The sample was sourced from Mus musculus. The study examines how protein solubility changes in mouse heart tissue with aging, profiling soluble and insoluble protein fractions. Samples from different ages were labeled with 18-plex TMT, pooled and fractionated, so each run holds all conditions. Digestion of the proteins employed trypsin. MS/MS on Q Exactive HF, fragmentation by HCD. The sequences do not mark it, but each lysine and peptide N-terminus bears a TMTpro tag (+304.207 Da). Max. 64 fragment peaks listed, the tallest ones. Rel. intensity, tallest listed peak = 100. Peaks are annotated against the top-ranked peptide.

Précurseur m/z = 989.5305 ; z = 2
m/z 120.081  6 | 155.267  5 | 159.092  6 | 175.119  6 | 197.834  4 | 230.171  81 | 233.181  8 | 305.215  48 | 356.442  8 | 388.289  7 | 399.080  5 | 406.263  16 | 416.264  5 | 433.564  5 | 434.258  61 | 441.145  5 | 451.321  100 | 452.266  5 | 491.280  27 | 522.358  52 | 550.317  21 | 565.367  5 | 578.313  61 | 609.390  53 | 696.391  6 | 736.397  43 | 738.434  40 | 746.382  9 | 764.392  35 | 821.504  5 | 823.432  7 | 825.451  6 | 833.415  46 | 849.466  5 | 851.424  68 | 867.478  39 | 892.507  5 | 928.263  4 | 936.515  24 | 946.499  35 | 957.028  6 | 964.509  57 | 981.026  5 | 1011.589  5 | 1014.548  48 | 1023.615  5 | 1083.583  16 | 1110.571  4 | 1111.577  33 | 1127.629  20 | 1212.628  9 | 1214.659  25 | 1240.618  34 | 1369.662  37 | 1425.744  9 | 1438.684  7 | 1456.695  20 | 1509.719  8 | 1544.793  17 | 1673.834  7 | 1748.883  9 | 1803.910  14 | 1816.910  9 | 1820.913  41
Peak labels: 120.081 F immonium; 159.092 W immonium; 305.215 tag ion; 406.263 a1; 434.258 b1; 451.321 y1; 491.280 b2; 522.358 y2; 550.317 a3; 578.313 b3; 609.390 y3; 736.397 a4; 738.434 y4; 746.382 b4-H2O; 764.392 b4; 823.432 a5; 833.415 b5-H2O; 849.466 y5-H2O; 851.424 b5; 867.478 y5; 936.515 a6; 946.499 b6-H2O; 964.509 b6; 1014.548 y6; 1083.583 a7; 1111.577 b7; 1127.629 y7; 1212.628 a8; 1214.659 y8; 1240.618 b8; 1369.662 b9; 1438.684 b10-H2O; 1456.695 b10; 1509.719 b11-H2O; 1544.793 y11
Match: EGSWSLFEESAK
P(correct): 99%
PTMs: only the fixed ones
Mass error: +6.3 ppm
Bond coverage: 11 of 11
Protein: Protein prune homolog 2 (Prune2, Q52KR3)
Position in protein: 913-924
Species: Mus musculus
Neutral mass: 1977.046 Da
Order not fixed by the main ion series: none